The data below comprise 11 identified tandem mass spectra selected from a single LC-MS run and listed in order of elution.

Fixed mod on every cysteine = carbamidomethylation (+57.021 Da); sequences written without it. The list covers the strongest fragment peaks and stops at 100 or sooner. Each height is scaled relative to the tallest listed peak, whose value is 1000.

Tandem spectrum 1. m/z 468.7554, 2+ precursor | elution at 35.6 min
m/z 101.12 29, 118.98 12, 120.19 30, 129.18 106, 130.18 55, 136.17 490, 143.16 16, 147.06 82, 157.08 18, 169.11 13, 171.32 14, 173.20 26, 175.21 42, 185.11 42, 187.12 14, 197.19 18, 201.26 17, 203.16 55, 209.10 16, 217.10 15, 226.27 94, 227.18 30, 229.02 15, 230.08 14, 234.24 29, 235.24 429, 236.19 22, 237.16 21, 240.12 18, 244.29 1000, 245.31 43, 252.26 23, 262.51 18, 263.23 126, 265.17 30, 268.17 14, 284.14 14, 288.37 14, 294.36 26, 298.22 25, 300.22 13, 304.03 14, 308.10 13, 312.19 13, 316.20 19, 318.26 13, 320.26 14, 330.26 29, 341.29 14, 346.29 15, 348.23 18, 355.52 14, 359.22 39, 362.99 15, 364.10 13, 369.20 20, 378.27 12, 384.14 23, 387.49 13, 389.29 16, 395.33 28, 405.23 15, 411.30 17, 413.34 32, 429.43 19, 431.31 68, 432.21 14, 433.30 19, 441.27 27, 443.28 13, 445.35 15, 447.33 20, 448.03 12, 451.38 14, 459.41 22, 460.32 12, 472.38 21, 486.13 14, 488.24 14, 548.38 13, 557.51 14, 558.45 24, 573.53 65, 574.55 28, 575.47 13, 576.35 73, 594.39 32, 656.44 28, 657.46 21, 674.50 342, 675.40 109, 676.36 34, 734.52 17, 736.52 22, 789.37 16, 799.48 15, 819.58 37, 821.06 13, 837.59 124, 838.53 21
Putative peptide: VYTTLDPK
How sure: 99%
Mods: none
Formula: C43H69N9O14
Mass error: -0.2 ppm
Share of listed intensity explained: 62%
Order not shown by the fragments: none
Peak labels: {"y1-H2O": 129.18, "Imm-Y": 136.17, "y1": 147.06, "y2-H2O": 226.27, "a2": 235.24, "y2": 244.29, "b2": 263.23, "y3": 359.22, "b4-H2O": 447.33, "y4": 472.38, "y5": 573.53, "y5 13C": 574.55, "y6-H2O": 656.44, "y6": 674.50, "y7-H2O": 819.58, "y7": 837.59, "y7 13C": 838.53}

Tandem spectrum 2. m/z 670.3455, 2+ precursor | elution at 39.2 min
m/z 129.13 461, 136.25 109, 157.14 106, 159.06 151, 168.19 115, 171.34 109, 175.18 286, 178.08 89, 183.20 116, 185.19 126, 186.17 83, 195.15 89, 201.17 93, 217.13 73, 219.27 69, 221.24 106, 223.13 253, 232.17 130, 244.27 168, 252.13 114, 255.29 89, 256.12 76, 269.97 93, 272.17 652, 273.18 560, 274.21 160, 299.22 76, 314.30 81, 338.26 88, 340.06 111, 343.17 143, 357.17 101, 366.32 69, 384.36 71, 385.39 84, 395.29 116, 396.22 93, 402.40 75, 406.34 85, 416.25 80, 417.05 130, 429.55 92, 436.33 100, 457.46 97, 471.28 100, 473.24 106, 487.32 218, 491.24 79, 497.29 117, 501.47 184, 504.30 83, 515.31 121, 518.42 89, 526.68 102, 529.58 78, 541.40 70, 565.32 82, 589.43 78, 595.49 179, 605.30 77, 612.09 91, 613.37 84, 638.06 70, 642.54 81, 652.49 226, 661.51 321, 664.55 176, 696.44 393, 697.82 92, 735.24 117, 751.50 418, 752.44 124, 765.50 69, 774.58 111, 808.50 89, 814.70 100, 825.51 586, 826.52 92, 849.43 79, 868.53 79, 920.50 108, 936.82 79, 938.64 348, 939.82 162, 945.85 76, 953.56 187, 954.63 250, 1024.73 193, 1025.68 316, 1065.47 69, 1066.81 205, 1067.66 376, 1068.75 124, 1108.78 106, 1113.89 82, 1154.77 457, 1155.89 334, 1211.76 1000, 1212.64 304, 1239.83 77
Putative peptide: KGSEIETSIYGR
How sure: 99%
Mods: none
Formula: C57H94N16O21
Mass error: -1.1 ppm
Share of listed intensity explained: 41%
Order not shown by the fragments: S8-I9
Peak labels: {"Imm-Y": 136.25, "y1-H2O": 157.14, "b2-H2O": 168.19, "y1": 175.18, "y2": 232.17, "b3-H2O": 255.29, "b4-H2O": 384.36, "b4-NH3": 385.39, "y3": 395.29, "b4": 402.40, "a5": 487.32, "y4-NH3": 491.24, "b5-H2O": 497.29, "b5": 515.31, "y5": 595.49, "parent-H2O++": 661.51, "y6": 696.44, "y7-NH3": 808.50, "y7": 825.51, "y7 13C": 826.52, "y8": 938.64, "y8 13C": 939.82, "y9": 1067.66, "y9 13C": 1068.75, "b10": 1108.78, "y10": 1154.77, "y10 13C": 1155.89, "y11": 1211.76, "y11 13C": 1212.64}

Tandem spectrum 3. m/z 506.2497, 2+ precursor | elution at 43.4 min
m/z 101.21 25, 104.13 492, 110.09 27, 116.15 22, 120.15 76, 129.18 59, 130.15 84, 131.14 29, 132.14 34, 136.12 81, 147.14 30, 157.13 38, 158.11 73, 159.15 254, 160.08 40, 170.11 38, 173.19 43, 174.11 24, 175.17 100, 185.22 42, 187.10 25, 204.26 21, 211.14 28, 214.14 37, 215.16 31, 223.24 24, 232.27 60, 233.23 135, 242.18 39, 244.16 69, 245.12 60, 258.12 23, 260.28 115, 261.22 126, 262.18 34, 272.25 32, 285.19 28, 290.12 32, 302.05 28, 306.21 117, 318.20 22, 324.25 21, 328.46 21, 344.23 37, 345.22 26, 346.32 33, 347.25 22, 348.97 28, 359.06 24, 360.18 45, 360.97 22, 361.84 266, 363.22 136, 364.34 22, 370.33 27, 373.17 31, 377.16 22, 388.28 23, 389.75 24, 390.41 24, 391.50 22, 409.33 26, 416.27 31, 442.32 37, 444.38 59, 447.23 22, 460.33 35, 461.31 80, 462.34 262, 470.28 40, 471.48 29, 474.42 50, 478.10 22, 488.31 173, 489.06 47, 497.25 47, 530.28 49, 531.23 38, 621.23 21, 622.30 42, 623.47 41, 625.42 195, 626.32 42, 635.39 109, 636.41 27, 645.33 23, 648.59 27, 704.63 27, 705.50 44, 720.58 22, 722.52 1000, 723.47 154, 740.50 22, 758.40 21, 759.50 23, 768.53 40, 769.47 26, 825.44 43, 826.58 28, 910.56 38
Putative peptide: TGMPYVTSR
How sure: 99%
Mods: none
Formula: C43H70N12O14S
Mass error: -0.7 ppm
Share of listed intensity explained: 49%
Order not shown by the fragments: T7-S8
Peak labels: {"Imm-M": 104.13, "Imm-Y": 136.12, "y1-H2O": 157.13, "y1-NH3": 158.11, "b2": 159.15, "y1": 175.17, "y2-H2O": 244.16, "b3-H2O": 272.25, "b3": 290.12, "y6++": 361.84, "y3": 363.22, "y3 13C": 364.34, "y4": 462.34, "y5": 625.42, "y5 13C": 626.32, "y6": 722.52, "y6 13C": 723.47, "y8": 910.56}

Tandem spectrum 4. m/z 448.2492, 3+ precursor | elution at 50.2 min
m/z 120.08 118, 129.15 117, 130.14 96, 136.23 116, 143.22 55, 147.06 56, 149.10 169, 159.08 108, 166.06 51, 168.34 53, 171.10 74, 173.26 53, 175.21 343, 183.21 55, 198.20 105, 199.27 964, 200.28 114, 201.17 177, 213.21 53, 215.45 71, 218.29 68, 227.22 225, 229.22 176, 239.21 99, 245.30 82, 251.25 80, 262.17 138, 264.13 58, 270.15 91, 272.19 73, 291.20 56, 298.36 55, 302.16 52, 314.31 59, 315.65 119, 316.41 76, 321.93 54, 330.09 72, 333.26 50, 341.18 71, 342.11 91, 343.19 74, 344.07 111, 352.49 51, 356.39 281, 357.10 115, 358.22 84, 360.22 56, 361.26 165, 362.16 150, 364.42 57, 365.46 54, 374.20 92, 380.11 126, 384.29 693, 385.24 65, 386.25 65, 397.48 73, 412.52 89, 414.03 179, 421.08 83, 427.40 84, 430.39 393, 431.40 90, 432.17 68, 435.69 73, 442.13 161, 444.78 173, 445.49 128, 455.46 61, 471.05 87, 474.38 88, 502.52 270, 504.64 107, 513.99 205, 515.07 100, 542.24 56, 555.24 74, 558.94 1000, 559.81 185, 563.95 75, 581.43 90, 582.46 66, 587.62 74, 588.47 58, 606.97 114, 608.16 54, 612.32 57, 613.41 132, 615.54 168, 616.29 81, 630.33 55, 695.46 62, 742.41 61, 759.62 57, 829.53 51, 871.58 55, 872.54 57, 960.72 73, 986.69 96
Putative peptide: LILDEEAEVRR
How sure: 99%
Mods: none
Formula: C57H99N17O20
Mass error: +0.4 ppm
Share of listed intensity explained: 34%
Order not shown by the fragments: A7-E8, V9-R10
Peak labels: {"y1": 175.21, "a2": 199.27, "b2": 227.22, "y2-NH3": 314.31, "y5++": 315.65, "a4": 427.40, "y3": 430.39, "y3 13C": 431.40, "y7++": 444.78, "b4": 455.46, "y8++": 502.52, "y9++": 558.94, "y5-NH3": 613.41, "y10++": 615.54, "b6-H2O": 695.46, "y6": 759.62}

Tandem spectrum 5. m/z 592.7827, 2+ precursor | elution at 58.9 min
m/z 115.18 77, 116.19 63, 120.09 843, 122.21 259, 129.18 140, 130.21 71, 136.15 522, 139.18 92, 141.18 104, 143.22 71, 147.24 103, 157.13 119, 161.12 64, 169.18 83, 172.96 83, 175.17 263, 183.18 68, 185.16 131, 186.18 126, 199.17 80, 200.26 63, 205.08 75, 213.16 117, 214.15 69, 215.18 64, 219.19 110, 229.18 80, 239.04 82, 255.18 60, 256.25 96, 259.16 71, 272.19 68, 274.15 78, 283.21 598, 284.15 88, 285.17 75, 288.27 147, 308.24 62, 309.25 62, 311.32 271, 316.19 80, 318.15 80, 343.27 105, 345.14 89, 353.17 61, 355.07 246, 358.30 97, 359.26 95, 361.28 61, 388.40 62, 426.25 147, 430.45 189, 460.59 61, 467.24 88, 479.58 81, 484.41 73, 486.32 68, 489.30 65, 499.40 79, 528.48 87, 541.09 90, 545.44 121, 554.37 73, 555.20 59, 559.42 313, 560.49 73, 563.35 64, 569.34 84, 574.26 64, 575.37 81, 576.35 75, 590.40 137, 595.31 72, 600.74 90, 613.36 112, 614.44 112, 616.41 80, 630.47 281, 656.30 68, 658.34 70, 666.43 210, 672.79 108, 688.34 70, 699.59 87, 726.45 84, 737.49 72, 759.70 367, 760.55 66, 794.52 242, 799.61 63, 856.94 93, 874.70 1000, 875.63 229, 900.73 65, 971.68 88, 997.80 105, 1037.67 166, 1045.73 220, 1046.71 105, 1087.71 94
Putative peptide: FYDEAEAALR
How sure: 99%
Mods: none
Formula: C53H77N13O18
Mass error: -0.1 ppm
Share of listed intensity explained: 35%
Order not shown by the fragments: none
Peak labels: {"Imm-Y": 136.15, "y1": 175.17, "a2": 283.21, "y2": 288.27, "b2": 311.32, "b3": 426.25, "y4": 430.45, "y5": 559.42, "y5 13C": 560.49, "y6": 630.47, "b6-H2O": 737.49, "y7": 759.70, "y7 13C": 760.55, "y8": 874.70, "y8 13C": 875.63, "y9": 1037.67}

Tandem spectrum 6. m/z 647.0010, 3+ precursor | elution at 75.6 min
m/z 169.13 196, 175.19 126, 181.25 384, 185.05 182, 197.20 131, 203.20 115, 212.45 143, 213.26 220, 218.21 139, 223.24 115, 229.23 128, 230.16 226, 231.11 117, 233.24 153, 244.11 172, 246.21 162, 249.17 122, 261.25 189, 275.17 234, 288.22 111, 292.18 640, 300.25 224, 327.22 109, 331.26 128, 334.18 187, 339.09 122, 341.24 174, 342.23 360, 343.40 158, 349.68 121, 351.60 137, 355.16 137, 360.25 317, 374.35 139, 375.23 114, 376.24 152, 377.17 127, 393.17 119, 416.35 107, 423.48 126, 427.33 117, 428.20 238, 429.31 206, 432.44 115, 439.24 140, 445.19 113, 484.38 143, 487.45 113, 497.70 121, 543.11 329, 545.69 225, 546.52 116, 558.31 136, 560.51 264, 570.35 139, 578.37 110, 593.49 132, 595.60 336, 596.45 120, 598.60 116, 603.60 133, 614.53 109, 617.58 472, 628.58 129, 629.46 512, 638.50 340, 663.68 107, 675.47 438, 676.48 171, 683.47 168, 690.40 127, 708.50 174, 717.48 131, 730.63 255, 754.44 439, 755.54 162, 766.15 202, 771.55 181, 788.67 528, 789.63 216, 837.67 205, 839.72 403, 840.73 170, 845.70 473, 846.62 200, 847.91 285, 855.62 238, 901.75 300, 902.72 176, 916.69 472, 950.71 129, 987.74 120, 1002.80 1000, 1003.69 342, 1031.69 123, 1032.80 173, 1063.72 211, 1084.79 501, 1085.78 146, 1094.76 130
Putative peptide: M[+15.9949]GHIDLATPAAHIWYVK
How sure: 99%
Mods: oxidation on M1
Formula: C90H135N23O23S
Mass error: -0.5 ppm
Share of listed intensity explained: 24%
Order not shown by the fragments: M1-H3, I4-D5, V16-K17
Peak labels: {"y2": 246.21, "b3": 342.23, "y9++": 543.11, "b5": 570.35, "y10++": 593.49, "y4": 595.60, "y4 13C": 596.45, "b6": 683.47, "y5": 708.50, "b7": 754.44, "b7 13C": 755.54, "b14++": 766.15, "y6": 845.70, "y6 13C": 846.62, "b8": 855.62, "y7": 916.69, "y8": 987.74, "y9": 1084.79, "y9 13C": 1085.78, "b11": 1094.76}

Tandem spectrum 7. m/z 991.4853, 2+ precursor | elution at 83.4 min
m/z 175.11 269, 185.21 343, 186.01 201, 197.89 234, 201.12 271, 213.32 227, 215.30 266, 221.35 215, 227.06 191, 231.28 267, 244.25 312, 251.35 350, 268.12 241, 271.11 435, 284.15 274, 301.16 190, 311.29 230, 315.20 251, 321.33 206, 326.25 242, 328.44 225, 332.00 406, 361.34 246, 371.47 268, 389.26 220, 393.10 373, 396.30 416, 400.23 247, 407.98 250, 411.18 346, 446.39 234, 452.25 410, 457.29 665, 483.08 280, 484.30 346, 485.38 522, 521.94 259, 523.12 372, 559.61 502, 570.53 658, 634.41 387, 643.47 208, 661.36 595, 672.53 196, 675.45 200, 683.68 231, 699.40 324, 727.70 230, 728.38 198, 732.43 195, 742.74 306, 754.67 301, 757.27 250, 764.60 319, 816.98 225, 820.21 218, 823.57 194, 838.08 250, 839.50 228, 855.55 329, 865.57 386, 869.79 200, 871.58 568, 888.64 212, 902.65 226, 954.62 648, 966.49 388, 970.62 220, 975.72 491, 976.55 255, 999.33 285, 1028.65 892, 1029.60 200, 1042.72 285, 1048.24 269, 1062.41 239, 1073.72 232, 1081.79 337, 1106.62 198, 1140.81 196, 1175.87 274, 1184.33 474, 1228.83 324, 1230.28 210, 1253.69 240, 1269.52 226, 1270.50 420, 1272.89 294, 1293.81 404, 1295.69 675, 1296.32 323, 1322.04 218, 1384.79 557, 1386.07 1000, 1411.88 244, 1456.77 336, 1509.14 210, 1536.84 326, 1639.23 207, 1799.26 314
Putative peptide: AIYHLDQLYGFGGEAEAK
How sure: 90%
Mods: none
Formula: C91H132N22O28
Mass error: -1.1 ppm
Share of listed intensity explained: 16%
Order not shown by the fragments: A1-I2, Y3-H4, D6-L8, G10-F11, G12-K18
Peak labels: {"b2": 185.21, "b4": 485.38, "b9++": 559.61, "y7-H2O": 643.47, "y7": 661.36, "b7-H2O": 823.57, "y9": 865.57, "b8": 954.62, "y10": 1028.65, "y10 13C": 1029.60, "y13": 1384.79}

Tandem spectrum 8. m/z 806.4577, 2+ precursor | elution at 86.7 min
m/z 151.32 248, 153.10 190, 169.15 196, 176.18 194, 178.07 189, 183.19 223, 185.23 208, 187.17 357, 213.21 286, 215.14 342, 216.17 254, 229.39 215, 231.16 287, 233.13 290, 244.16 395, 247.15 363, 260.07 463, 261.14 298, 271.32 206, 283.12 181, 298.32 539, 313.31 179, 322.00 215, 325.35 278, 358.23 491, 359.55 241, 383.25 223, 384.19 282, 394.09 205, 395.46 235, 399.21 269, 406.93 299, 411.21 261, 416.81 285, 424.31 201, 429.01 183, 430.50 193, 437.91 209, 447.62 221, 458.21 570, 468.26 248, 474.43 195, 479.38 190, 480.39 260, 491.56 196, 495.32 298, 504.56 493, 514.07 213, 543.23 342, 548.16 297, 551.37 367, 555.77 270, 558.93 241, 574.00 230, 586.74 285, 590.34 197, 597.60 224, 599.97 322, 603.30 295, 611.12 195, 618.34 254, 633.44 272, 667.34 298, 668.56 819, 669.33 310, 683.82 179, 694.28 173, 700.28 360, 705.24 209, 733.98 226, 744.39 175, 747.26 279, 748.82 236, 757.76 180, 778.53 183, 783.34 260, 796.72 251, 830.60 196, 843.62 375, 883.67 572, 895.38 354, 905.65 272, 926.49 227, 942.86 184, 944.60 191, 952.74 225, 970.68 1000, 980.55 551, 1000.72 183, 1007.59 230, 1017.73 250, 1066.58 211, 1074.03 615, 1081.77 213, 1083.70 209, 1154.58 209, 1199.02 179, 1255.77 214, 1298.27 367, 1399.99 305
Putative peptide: VLGSGDLSSGAPLAVLR
How sure: 99%
Mods: none
Formula: C70H122N20O23
Mass error: +1.0 ppm
Share of listed intensity explained: 18%
Order not shown by the fragments: V1-L2, G3-S4, G10-A11, P12-L13, A14-R17
Peak labels: {"a2": 185.23, "b2": 213.21, "y4": 458.21, "y12++": 599.97, "y6": 668.56, "y8": 796.72, "y9": 883.67, "b11-H2O": 926.49, "b11": 944.60, "y10": 970.68, "y11": 1083.70, "y13": 1255.77, "y15": 1399.99}

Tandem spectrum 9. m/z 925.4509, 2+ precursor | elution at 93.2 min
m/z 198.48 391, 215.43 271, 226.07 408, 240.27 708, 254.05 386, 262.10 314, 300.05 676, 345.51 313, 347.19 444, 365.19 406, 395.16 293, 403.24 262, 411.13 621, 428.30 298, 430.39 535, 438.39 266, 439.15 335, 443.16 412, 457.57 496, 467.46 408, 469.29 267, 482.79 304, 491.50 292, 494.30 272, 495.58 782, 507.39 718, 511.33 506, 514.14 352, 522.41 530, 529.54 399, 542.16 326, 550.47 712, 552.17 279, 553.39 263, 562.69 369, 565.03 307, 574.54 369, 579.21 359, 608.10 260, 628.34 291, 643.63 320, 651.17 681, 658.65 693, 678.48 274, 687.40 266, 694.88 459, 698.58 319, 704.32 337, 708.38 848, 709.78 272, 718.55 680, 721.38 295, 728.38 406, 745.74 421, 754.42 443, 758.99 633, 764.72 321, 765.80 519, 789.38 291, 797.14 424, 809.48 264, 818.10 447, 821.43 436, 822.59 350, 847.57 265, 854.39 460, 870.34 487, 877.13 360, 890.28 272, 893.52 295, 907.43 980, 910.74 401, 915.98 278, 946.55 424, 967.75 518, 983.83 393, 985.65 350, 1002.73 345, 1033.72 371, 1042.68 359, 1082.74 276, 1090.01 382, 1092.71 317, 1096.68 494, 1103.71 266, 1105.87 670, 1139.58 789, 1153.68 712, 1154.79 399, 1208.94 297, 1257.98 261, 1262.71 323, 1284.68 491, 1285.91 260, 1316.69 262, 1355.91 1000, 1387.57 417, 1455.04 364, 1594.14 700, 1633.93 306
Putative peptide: APVAGVAMGLVMEGDNYR
How sure: 90%
Mods: none
Formula: C79H128N22O25S2
Mass error: +0.5 ppm
Share of listed intensity explained: 12%
Order not shown by the fragments: P2-V6, L10-R18
Peak labels: {"a3": 240.27, "b6": 495.58, "y12++": 678.48, "y17++": 890.28, "y9": 1096.68, "y10": 1153.68, "y10 13C": 1154.79, "y11": 1284.68, "y12": 1355.91}

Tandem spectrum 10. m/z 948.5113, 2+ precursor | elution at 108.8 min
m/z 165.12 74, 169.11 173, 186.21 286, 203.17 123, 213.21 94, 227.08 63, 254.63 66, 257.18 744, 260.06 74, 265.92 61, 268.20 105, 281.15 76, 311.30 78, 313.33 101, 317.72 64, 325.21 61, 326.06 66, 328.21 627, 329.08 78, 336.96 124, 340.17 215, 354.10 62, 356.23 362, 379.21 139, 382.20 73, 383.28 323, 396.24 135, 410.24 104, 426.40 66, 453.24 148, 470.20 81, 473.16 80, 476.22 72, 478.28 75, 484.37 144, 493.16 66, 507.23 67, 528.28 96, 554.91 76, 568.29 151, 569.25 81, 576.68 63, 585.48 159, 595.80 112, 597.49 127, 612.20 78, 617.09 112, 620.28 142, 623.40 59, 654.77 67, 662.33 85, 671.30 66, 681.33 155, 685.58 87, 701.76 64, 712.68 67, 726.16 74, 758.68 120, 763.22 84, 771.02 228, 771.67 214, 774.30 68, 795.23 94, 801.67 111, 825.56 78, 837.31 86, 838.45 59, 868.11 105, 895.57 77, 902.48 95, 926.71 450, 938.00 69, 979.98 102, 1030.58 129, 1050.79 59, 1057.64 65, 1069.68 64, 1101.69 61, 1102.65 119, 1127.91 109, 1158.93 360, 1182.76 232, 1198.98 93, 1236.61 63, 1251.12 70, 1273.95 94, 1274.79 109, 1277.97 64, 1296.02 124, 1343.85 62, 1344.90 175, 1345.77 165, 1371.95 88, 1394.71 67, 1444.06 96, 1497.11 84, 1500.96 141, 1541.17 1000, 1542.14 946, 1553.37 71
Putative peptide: AANVPVADTMPEIIDLVK
How sure: 90%
Mods: none
Formula: C84H142N20O27S
Mass error: +0.3 ppm
Share of listed intensity explained: 40%
Order not shown by the fragments: A1-N3, P11-K18
Peak labels: {"b3": 257.18, "a4": 328.21, "b4": 356.23, "b5": 453.24, "b7": 623.40, "y14++": 771.02, "y8": 926.71, "b11-NH3": 1050.79, "y9": 1057.64, "y10": 1158.93, "y11": 1273.95, "y12": 1344.90, "y12 13C": 1345.77, "y13": 1444.06, "y14": 1541.17, "y14 13C": 1542.14}

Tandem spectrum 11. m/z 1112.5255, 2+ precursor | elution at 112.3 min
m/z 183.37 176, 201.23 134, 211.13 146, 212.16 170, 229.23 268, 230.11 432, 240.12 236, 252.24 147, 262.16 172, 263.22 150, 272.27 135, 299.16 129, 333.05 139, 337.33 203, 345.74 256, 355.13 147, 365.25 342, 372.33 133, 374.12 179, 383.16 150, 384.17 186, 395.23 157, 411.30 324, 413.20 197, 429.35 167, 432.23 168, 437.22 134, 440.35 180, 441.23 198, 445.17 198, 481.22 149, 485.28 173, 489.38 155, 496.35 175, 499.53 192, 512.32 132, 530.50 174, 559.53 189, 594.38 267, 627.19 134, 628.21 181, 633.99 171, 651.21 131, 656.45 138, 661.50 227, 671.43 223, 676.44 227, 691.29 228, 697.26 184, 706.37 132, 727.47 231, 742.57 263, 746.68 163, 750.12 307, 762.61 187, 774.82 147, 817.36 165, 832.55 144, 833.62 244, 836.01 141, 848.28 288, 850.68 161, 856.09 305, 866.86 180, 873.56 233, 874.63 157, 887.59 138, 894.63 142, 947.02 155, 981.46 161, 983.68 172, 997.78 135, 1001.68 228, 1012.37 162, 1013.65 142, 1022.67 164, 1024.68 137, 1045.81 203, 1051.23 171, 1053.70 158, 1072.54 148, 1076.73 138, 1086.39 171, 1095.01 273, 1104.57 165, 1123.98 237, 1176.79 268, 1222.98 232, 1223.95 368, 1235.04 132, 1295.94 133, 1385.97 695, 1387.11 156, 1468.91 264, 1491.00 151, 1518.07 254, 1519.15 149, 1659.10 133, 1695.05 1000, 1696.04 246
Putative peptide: VEVTTPEEYMGDVIGDLNSR
How sure: 99%
Mods: none
Formula: C94H150N24O36S
Mass error: -0.0 ppm
Share of listed intensity explained: 22%
Order not shown by the fragments: V1-E2, V3-T4, P6-E7, E8-Y9, G11-D12, V13-I14, G15-D16, L17-N18, S19-R20
Peak labels: {"a2": 201.23, "b2": 229.23, "y2": 262.16, "b4-H2O": 411.30, "b4": 429.35, "y4": 489.38, "b5-H2O": 512.32, "b5": 530.50, "y6": 661.50, "y15++": 848.28, "y8": 873.56, "y8 13C": 874.63, "y10": 1045.81, "y11": 1176.79, "y13": 1468.91, "y15": 1695.05, "y15 13C": 1696.04}

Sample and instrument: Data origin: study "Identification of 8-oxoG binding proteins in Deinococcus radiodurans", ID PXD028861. Sample species: Deinococcus radiodurans R1 = ATCC 13939 = DSM 20539. Lysates were pulled down with biotinylated 8-oxoG or unmodified 24-mer RNA on streptavidin beads and eluted with high salt. The eluate was run briefly into SDS-PAGE and digested with trypsin in-gel. LC-MS/MS on Orbitrap, with Sequest HT spectral counting. Experimental condition: strain: R1 (ATCC 13939); material: whole-cell lysate; genotype: wild type; treatment: 8-oxoG-modified RNA bait; medium: TGY; time: harvested at OD600 0.8; extract: RNA affinity pull-down eluate. Digest: trypsin. Precursor fragmentation: HCD. Fragment m/z values are accurate only to about 0.5.